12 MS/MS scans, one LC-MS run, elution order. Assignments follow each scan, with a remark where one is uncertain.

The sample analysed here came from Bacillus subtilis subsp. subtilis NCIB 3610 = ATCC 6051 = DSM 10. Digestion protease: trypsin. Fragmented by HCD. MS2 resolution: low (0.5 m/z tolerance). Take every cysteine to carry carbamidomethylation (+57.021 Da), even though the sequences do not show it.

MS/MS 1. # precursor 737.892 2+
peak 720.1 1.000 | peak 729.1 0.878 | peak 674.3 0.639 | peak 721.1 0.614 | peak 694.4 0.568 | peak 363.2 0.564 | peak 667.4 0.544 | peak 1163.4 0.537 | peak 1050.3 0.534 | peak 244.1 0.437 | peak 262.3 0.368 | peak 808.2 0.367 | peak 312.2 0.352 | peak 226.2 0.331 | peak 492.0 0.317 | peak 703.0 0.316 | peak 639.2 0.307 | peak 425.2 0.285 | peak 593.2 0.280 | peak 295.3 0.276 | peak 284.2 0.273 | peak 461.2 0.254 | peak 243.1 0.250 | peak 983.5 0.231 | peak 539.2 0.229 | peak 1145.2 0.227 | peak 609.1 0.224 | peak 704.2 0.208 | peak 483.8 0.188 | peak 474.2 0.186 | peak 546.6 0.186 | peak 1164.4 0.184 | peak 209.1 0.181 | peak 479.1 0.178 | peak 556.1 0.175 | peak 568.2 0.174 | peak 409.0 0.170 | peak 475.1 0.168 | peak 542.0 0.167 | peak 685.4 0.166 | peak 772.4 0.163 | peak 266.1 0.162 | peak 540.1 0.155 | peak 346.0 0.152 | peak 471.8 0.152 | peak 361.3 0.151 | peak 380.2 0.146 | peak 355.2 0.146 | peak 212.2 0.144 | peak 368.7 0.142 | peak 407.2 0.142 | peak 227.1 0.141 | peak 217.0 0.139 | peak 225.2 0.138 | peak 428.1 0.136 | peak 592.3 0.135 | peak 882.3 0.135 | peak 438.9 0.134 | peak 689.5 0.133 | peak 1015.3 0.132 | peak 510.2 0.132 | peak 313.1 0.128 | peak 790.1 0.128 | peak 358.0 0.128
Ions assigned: y2 at 262.3, a2 at 284.2, b2-NH3 at 295.3, b2 at 312.2, y3-NH3 at 346.0, y6²⁺ at 361.3, y3 at 363.2, b3-H2O at 407.2, b3 at 425.2, y4-H2O at 474.2, y4 at 492.0, b4 at 539.2, y5 at 593.2, b5 at 667.4, y6-NH3 at 704.2, prec-H2O²⁺ at 729.1, y7 at 808.2, b7 at 882.3, b8 at 983.5, y9 at 1050.3, y10 at 1163.4, y10 M+1 at 1164.4
Hits: {"K[+70.0419]LLNQSQTETDK": "probable"}
Modifications: butyrylation on K1 | Share of listed intensity explained: 42% | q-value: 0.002 | Protein match: Oligopeptide-binding protein OppA (oppA, P24141)

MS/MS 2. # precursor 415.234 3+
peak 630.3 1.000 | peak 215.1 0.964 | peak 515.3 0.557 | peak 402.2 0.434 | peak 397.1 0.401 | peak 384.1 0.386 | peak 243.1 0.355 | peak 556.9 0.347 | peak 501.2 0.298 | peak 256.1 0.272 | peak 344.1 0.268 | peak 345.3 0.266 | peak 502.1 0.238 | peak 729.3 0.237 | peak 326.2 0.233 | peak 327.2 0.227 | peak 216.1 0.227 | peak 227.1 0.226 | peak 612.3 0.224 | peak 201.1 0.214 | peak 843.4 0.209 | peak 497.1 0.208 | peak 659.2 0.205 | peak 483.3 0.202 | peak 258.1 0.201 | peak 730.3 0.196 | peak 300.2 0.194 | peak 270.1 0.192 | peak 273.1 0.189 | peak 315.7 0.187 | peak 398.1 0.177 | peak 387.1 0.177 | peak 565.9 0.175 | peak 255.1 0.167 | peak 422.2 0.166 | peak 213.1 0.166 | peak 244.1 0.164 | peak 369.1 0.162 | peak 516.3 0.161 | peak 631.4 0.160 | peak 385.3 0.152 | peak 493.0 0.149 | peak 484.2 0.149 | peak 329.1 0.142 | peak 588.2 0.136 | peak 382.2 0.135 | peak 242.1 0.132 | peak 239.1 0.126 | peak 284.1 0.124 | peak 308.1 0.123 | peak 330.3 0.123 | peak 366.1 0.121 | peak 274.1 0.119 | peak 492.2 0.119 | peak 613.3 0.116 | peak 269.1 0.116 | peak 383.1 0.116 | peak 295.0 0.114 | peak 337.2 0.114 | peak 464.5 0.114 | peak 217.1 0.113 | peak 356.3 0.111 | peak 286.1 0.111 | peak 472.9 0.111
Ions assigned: a2 at 215.1, b2 at 243.1, b5²⁺ or y4²⁺ at 258.1, y5²⁺ or y8³⁺ at 315.7, b7-H2O²⁺ or y6-H2O²⁺ at 356.3, y3-H2O at 384.1, y3 at 402.2, y8²⁺ at 472.9, y9²⁺ at 501.2, y4 at 515.3, y4 M+1 at 516.3, y10²⁺ at 565.9, y5 at 630.3, y5 M+1 at 631.4, b7 or y6 at 729.3, y7 at 843.4
Hits: {"LEGTNVDLGK[+70.0419]K": "favoured", "LEGTNVDLGKK[+70.0419]": "outside chance"}
Same sequence; the site is what is uncertain.
Protein match: Succinate--CoA ligase [ADP-forming] subunit beta (sucC, P80886)

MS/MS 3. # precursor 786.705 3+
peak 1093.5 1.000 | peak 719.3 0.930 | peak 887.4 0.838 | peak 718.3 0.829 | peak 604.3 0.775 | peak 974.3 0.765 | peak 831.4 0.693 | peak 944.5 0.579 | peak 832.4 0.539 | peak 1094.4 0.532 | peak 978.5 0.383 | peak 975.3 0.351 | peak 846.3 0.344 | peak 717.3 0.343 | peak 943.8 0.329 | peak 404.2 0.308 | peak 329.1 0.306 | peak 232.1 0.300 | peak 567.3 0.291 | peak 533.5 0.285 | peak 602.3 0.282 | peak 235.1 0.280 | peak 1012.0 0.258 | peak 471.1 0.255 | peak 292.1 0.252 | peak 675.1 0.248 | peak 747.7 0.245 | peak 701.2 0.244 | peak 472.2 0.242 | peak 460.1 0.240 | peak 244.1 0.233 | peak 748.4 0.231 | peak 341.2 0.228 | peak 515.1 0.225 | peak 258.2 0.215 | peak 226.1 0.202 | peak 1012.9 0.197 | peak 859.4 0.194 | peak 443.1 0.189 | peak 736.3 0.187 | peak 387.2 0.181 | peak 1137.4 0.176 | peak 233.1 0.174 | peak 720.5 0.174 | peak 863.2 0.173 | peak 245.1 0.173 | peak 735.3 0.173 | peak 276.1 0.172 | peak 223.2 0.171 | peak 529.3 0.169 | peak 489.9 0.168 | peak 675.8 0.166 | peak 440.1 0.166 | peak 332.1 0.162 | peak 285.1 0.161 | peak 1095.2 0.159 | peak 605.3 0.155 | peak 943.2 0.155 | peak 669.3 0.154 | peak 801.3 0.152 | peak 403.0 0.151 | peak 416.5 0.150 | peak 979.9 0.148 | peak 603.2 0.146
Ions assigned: b4²⁺ at 258.2, y2-H2O at 285.1, b3 at 329.1, y3-NH3 at 387.2, y3 at 404.2, y8²⁺ at 489.9, b4 at 515.1, b5 at 602.3, b5 M+1 at 603.2, y5 at 604.3, y5 M+1 at 605.3, b6 at 717.3, y6 at 718.3, y7 at 831.4, b7 at 846.3, b8 at 974.3, b8 M+1 at 975.3, y8 at 978.5, y9 at 1093.5, y9 M+1 at 1094.4, b9 at 1137.4
Hits: {"KAEWSDEQYQN[+0.9840]FINAETKR": "favoured", "KAEWSDEQYQNFIN[+0.9840]AETKR": "outside chance"}
Same sequence; the site is what is uncertain.
Protein match: 5-methyltetrahydropteroyltriglutamate--homocysteine methyltransferase (metE, P80877)

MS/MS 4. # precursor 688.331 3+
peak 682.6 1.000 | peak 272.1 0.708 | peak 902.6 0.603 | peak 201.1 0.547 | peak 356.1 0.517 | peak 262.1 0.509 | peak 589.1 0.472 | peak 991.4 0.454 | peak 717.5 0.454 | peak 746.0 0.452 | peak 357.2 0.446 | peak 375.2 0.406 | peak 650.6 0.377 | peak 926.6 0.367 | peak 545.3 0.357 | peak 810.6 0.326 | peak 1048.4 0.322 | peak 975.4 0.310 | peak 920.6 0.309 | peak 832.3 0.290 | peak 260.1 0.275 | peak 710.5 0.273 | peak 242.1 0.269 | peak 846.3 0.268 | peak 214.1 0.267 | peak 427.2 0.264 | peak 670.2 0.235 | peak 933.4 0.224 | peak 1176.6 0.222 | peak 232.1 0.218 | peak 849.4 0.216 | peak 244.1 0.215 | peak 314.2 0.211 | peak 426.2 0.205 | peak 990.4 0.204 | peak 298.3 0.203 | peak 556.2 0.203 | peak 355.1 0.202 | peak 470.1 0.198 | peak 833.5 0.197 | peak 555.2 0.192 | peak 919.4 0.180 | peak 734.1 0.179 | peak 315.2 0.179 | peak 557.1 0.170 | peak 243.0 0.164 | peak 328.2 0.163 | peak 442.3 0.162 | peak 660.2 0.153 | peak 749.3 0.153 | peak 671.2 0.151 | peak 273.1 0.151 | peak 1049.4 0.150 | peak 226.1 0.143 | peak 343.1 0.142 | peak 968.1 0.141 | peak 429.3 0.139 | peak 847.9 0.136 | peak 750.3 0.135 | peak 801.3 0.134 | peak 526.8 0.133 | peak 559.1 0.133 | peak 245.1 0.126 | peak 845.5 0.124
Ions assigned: a2 at 232.1, b2-H2O at 242.1, y2-H2O at 244.1, b2 at 260.1, y2 at 262.1, b3-H2O at 355.1, b3-NH3 at 356.1, y3 at 375.2, b4-H2O at 426.2, b4-NH3 at 427.2, y5 at 545.3, b5-H2O at 555.2, b5-NH3 at 556.2, y11²⁺ at 589.1, y6 at 660.2, prec-H2O³⁺ at 682.6, y13²⁺ at 710.5, y7 at 717.5, y14²⁺ at 746.0, y15²⁺ at 810.6, y8 at 832.3, y17²⁺ at 902.6, y9 at 933.4, y18²⁺ at 968.1, y10 at 1048.4, y10 M+1 at 1049.4, y11 at 1176.6
Hits: {"QMLAEAGWKDTN[+0.9840]GDGILDK": "secure"}
Modifications: deamidation on N12 | Share of listed intensity explained: 51% | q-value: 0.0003 | Protein match: Oligopeptide-binding protein AppA (appA, P42061)

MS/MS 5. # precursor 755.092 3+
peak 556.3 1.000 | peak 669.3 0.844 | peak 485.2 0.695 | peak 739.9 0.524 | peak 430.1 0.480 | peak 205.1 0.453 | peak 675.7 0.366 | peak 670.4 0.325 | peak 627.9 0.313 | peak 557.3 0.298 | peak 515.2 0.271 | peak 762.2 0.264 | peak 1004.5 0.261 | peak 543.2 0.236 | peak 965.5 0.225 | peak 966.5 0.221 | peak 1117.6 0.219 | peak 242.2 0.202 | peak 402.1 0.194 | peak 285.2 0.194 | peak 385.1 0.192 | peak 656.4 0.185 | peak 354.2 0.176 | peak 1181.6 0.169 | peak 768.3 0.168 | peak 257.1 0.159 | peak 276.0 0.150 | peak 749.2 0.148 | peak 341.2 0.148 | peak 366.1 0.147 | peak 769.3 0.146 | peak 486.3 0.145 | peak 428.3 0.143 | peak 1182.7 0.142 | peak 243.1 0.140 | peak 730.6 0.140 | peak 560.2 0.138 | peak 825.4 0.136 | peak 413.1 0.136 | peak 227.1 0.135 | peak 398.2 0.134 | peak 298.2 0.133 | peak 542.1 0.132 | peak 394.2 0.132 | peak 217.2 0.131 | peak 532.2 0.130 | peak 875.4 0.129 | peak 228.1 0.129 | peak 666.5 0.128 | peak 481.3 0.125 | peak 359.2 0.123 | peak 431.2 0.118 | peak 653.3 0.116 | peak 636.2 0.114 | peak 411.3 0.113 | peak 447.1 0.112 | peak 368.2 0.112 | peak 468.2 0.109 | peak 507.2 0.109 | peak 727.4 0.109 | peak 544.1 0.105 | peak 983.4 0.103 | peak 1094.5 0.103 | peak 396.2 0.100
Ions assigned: b2 at 205.1, y2-NH3 at 257.1, b3 at 276.0, y3-NH3 at 354.2, y4 at 428.3, b5-NH3 at 430.1, b5-NH3 M+1 at 431.2, b5 at 447.1, y5 at 485.2, y5 M+1 at 486.3, a6 at 532.2, b6-NH3 at 543.2, b6-NH3 M+1 at 544.1, y6 at 556.3, y6 M+1 at 557.3, b6 at 560.2, y7 at 669.3, y7 M+1 at 670.4, y15²⁺ at 675.7, prec-H2O³⁺ at 749.2, y9 at 825.4, y11 at 965.5, y12 at 1094.5, y13 at 1181.6, y13 M+1 at 1182.7
Hits: {"FGAGNILLKPASEGT[-18.0106]GVIAGGPVR": "uncertain", "FGAGNILLKPASE[-18.0106]GTGVIAGGPVR": "outside chance", "FGAGNILLKPAS[-18.0106]EGTGVIAGGPVR": "outside chance"}
Same sequence; the site is what is uncertain.
Protein match: Small ribosomal subunit protein uS5 (rpsE, P21467)

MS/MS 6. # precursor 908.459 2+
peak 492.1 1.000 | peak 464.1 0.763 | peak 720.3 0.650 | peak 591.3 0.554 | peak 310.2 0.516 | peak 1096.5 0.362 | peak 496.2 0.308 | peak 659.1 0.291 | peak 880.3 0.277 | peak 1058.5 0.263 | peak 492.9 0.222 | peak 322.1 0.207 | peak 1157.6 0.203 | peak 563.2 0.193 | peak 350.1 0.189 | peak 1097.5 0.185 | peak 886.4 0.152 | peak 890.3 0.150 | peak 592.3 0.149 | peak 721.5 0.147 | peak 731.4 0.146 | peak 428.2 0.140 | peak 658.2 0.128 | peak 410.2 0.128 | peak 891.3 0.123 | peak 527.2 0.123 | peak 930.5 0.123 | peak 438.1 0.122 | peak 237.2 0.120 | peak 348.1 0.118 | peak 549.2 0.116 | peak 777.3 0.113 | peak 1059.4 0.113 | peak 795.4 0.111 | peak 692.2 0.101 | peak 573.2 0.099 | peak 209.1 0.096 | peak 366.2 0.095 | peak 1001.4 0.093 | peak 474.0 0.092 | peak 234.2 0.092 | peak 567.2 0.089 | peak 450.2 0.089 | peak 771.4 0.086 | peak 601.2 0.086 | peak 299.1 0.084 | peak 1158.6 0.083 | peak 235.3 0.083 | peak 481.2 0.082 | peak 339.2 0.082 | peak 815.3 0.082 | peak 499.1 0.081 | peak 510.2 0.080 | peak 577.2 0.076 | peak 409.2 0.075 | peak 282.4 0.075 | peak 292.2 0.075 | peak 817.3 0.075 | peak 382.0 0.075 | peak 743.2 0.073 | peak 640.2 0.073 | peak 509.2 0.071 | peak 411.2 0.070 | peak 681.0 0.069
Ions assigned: y2-H2O at 292.2, y2 at 310.2, b8²⁺ at 409.2, a5 at 464.1, b5 at 492.1, y3 at 496.2, a6 at 563.2, b6-H2O at 573.2, b6 at 591.3, b6 M+1 at 592.3, y4 at 659.1, a7 at 692.2, b7 at 720.3, b7 M+1 at 721.5, y12²⁺ at 731.4, y6 at 815.3, b8 at 817.3, y7 at 886.4, b9 at 930.5, b10 at 1001.4, b11 at 1058.5, b11 M+1 at 1059.4, y9 at 1096.5, y9 M+1 at 1097.5, b12 at 1157.6, b12 M+1 at 1158.6
Hits: {"DGS[-18.0106]LHVEPIAGVYWYK": "uncertain", "D[-18.0106]GSLHVEPIAGVYWYK": "uncertain"}
Same sequence; the site is what is uncertain.
Protein match: Oligopeptide-binding protein OppA (oppA, P24141)

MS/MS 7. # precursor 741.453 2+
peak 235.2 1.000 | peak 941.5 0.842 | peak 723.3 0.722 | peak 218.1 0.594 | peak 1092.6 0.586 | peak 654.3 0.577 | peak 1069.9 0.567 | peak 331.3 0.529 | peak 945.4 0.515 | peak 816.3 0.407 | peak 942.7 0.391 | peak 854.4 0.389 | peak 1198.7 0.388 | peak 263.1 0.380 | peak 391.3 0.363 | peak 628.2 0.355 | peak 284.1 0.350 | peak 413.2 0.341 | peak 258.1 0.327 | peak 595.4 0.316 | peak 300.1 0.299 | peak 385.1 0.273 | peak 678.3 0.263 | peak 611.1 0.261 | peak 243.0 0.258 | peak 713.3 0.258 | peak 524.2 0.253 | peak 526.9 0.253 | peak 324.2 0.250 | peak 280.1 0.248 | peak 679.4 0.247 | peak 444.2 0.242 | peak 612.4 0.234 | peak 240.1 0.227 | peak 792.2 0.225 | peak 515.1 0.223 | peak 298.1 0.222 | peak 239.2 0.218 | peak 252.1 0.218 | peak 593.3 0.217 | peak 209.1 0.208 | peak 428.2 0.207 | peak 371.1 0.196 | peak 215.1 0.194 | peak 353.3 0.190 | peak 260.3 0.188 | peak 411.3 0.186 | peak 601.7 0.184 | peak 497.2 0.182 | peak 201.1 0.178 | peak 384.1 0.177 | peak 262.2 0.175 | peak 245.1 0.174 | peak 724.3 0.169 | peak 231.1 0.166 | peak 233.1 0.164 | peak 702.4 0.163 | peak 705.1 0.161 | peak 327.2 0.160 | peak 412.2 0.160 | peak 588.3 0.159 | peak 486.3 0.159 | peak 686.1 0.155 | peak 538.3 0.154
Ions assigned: y2-NH3 at 201.1, y2 at 218.1, b3 at 284.1, y3 at 331.3, a4 at 385.1, b4 at 413.2, y4 at 444.2, b5-NH3 at 524.2, b6-NH3 at 611.1, b6 at 628.2, y6 at 654.3, a7 at 713.3, b7-H2O at 723.3, y8 at 854.4, y9 at 941.5, y11 at 1198.7
Hits: {"IGIQ[+0.9840]QSLSPLLIAK": "probable"}
Modifications: deamidation on Q4 | Share of listed intensity explained: 34% | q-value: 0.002 | Protein match: Putative aliphatic sulfonates-binding protein (ssuA, P40400)

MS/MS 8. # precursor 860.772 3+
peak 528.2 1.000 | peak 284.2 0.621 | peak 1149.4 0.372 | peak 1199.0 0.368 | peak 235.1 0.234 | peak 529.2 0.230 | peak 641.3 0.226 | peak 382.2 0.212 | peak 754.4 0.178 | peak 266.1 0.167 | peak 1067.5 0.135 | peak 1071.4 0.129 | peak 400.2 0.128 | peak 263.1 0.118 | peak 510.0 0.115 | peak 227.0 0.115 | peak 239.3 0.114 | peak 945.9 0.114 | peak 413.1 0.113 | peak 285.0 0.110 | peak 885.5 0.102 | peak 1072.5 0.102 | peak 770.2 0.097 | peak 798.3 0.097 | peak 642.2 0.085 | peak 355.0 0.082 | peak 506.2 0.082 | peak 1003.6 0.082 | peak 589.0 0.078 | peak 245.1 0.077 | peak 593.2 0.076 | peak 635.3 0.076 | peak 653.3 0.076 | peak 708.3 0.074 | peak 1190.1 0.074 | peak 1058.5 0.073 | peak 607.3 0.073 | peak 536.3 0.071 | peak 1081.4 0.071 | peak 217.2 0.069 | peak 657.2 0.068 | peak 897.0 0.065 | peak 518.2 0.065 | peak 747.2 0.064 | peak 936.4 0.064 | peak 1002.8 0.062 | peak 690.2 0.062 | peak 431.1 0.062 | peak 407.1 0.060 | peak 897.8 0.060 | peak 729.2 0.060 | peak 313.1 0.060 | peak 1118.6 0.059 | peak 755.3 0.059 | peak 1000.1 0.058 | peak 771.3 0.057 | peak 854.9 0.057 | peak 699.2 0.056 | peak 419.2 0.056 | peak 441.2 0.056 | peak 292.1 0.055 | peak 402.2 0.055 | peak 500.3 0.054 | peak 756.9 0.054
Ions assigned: b3-H2O or y2-H2O at 266.1, b3 or y2 at 284.2, y3-H2O at 413.1, a4 at 419.2, y3 at 431.1, y4 at 528.2, y4 M+1 at 529.2, y8²⁺ at 536.3, y5 at 641.3, y6 at 754.4, y7 at 885.5, y16-H2O²⁺ at 936.4, y16²⁺ at 945.9, y18-H2O²⁺ at 1058.5, y18²⁺ at 1067.5, y8 at 1071.4, y8 M+1 at 1072.5, b10 at 1081.4, y19²⁺ or b20²⁺ at 1149.4, y20²⁺ at 1199.0
Hits: {"AIVYEN[+0.9840]GPHVTTPEWMLLPFHK": "uncertain"}

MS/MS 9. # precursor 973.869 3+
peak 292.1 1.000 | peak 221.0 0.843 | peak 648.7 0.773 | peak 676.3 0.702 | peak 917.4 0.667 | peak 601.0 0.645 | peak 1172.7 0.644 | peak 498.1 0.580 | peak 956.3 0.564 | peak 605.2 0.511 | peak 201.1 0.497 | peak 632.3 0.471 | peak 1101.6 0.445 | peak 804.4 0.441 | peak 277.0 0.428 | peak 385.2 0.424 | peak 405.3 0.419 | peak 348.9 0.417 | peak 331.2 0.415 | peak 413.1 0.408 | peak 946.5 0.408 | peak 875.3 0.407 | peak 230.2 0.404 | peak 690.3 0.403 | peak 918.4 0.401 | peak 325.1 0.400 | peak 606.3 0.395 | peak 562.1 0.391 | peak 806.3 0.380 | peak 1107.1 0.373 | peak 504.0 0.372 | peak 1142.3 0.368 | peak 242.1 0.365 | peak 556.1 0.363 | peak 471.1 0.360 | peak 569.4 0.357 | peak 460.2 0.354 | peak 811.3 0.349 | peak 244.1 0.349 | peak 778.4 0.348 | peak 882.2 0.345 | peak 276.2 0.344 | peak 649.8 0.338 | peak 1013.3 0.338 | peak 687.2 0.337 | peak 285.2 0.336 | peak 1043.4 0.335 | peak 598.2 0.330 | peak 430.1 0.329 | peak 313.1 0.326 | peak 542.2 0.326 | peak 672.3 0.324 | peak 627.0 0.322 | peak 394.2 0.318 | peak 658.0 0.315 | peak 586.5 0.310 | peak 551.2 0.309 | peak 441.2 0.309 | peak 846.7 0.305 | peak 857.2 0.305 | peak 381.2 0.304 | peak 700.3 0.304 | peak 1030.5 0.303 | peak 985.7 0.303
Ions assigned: none
Hits: no confident match

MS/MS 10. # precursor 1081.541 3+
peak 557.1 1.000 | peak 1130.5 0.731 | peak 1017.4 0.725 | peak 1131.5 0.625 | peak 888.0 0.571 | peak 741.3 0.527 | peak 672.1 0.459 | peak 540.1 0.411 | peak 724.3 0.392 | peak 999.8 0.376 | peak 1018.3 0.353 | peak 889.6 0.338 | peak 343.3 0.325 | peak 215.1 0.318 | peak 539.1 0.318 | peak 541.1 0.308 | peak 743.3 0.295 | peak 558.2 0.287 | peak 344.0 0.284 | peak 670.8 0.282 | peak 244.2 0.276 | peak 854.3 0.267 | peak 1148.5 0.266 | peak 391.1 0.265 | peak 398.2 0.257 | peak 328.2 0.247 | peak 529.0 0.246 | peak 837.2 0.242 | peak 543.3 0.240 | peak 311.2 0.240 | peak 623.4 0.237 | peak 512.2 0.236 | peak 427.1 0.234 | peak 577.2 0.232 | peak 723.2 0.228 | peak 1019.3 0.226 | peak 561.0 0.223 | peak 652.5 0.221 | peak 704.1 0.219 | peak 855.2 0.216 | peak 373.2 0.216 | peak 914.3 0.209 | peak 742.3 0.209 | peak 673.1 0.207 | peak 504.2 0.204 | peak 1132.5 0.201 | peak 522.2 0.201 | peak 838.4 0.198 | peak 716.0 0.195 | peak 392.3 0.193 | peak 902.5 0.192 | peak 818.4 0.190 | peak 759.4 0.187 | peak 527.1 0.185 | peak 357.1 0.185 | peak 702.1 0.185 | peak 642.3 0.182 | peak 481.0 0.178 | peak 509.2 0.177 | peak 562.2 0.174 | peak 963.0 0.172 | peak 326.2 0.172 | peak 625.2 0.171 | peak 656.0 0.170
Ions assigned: b2 at 215.1, y3 at 373.2, y9²⁺ or b9²⁺ at 509.2, b5-H2O at 539.1, b5-NH3 at 540.1, y5 at 543.3, b5 at 557.1, b5 M+1 at 558.2, y6 at 672.1, y6 M+1 at 673.1, b7-NH3 at 724.3, b7 at 741.3, b7 M+1 at 742.3, y7 at 759.4, b8 at 854.3, y8 at 888.0, b17²⁺ at 914.3, b18-H2O²⁺ at 963.0, y19²⁺ at 999.8, y9 or b9 at 1017.4, y10 at 1130.5
Hits: {"TLENVLAIYNNPVMVVGDAVIEESEGIT[-18.0106]DR": "uncertain", "TLENVLAIYNNPVMVVGDAVIEESEGITD[-18.0106]R": "outside chance", "TLENVLAIYNNPVMVVGDAVIEESE[-18.0106]GITDR": "outside chance"}
Same sequence; the site is what is uncertain.
Protein match: Uncharacterized protein YxbC (yxbC, P46327)

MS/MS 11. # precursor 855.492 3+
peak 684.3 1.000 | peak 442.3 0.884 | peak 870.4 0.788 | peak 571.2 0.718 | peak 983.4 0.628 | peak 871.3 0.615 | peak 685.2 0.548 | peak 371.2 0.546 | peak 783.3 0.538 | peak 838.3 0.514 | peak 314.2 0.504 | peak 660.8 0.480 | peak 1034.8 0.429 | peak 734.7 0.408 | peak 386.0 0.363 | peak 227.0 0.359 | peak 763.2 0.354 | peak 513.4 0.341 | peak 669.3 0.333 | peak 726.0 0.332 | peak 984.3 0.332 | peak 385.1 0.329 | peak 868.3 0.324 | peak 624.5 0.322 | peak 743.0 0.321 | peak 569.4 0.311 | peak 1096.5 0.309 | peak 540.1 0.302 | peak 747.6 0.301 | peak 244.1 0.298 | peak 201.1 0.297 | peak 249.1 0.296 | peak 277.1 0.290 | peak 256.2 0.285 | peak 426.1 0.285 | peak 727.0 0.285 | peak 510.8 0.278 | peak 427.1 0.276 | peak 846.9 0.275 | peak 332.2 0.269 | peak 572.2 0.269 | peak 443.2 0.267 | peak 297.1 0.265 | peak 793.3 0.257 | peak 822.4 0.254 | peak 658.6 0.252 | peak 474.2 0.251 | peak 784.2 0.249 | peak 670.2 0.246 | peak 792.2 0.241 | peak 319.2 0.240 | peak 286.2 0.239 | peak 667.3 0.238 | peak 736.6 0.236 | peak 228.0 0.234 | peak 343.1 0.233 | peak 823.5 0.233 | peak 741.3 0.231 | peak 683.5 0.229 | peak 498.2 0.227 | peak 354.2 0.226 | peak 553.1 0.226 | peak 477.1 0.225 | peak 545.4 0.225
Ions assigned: b3 or y2-H2O at 256.2, y5²⁺ at 286.2, y3 at 371.2, b4 at 385.1, y4 at 442.3, y4 M+1 at 443.2, b5 at 498.2, b11²⁺ at 569.4, y5 at 571.2, y5 M+1 at 572.2, y6-NH3 at 667.3, b13²⁺ at 669.3, y6 at 684.3, y6 M+1 at 685.2, b14²⁺ at 734.7, y7 at 783.3, y7 M+1 at 784.2, b8 at 838.3, y8 at 870.4, y9 at 983.4, y9 M+1 at 984.3, y10 at 1096.5
Hits: {"ALAELPSREGLLSMLLSVLQ[+0.9840]APVR": "probable"}
Modifications: deamidation on Q20 | Share of listed intensity explained: 44% | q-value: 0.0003 | Protein match: Large ribosomal subunit protein uL10 (rplJ, P42923)

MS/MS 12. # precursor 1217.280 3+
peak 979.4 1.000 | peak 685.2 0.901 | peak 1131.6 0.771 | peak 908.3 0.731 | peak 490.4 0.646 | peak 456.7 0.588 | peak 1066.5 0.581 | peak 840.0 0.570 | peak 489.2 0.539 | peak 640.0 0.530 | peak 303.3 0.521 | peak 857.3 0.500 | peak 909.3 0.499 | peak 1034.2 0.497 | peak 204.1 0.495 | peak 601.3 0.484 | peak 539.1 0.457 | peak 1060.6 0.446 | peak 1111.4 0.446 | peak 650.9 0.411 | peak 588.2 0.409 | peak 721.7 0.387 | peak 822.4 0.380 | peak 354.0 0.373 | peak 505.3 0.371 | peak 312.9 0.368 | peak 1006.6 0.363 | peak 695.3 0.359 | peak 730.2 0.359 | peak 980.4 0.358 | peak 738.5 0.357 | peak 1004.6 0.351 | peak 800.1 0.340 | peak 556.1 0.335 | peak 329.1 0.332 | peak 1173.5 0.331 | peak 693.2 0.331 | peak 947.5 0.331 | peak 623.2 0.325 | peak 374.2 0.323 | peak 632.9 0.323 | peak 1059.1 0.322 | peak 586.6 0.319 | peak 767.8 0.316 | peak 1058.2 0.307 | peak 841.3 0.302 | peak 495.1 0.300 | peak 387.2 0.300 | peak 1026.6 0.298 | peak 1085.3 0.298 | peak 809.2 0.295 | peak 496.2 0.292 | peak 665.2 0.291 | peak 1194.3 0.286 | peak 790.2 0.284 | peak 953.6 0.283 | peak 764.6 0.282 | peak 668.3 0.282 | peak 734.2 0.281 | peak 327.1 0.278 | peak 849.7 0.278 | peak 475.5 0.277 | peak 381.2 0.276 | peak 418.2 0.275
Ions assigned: y2 at 204.1, y3 at 303.3, b3 at 354.0, y4 at 374.2, b10²⁺ at 490.4, b6 at 623.2, b7 at 738.5, b8 at 809.2, b16²⁺ at 849.7, b9 at 908.3, b9 M+1 at 909.3, b10 at 979.4, b10 M+1 at 980.4, b20²⁺ at 1034.2
Hits: {"HDTIGVDAVAMCVNDVLAQGAEPLFFLDYLAVGK via the M+1 peak": "probable"}
Modifications: only the fixed ones | Share of listed intensity explained: 26% | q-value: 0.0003 | Protein match: Phosphoribosylformylglycinamidine cyclo-ligase (purM, P12043)